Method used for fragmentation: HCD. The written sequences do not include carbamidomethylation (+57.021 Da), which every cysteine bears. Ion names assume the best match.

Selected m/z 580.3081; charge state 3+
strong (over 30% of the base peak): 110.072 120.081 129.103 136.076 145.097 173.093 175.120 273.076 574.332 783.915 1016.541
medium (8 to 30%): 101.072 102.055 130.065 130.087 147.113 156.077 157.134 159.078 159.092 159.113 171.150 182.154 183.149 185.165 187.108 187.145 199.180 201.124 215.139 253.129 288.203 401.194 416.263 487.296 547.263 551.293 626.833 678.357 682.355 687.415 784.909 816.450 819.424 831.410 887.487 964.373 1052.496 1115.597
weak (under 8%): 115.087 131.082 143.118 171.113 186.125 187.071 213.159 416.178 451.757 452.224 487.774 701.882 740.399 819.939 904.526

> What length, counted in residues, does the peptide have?
16 residues.

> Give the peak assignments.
{"175.120": "y1 +R", "288.203": "y2 +I", "416.263": "y3 +Q", "487.296": "y4 +A", "574.332": "y5 +S", "687.415": "y6 +L", "816.450": "y7 +E", "887.487": "y8 +A", "1016.541": "y9 +E", "1115.597": "y10 +V", "626.833": "y11(2+) +H", "740.399": "y13(2+) +VQ", "783.915": "y14(2+) +S", "819.424": "y15(2+) +A", "173.093": "b2 +TA", "1052.496": "b10", "682.355": "y12-NH3(2+)", "145.097": "a2", "131.082": "internal AS-CO", "159.078": "internal AS", "159.113": "internal SV-CO", "187.108": "internal SV", "201.124": "internal LS", "452.224": "internal SVQH", "101.072": "imm. Q", "102.055": "imm. E", "110.072": "imm. H"}

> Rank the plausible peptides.
#1 TASVQHVEAELSAQIR, secure

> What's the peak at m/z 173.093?
Ion: b2. m/z: 173.093. Corresponds to the first 2 residues (TA), charge 1+.

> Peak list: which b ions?
b2 and b10.